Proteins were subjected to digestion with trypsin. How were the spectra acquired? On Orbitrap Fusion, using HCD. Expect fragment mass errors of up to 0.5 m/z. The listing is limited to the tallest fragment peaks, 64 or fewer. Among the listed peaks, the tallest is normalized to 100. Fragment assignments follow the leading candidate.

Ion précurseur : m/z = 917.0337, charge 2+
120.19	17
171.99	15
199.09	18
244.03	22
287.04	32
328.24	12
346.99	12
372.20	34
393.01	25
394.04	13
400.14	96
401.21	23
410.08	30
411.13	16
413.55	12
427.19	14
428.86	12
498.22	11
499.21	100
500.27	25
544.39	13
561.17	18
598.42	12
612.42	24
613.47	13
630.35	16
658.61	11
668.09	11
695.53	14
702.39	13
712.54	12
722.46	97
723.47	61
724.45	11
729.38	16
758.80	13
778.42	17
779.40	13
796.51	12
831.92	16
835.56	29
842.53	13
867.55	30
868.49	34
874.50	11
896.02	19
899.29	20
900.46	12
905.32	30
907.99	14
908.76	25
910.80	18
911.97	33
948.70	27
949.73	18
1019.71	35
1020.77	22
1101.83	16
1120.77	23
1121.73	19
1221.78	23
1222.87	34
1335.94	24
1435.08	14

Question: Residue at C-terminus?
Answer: Lysine, K.

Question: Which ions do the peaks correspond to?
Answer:
  722.46 y7
  835.56 y8
  948.70 y9
  1019.71 y10
  1120.77 y11
  561.17 y11^2+
  1221.78 y12
  668.09 y13^2+
  171.99 b1
  287.04 b2
  400.14 b3
  499.21 b4
  612.42 b5
  796.51 b7-H2O
  867.55 b8-H2O
  868.49 b8-NH3
  372.20 a3
  907.99 precursor-H2O^2+
  401.21 b3 13C
  500.27 b4 13C
  613.47 b5 13C
  949.73 y9 13C
  1020.77 y10 13C
  1121.73 y11 13C

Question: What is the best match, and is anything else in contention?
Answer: [Carbamyl]-QDIVITTALIPGRPAPK
Confidence: 0.90

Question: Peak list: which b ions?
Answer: b1, b2, b3, b4 and b5.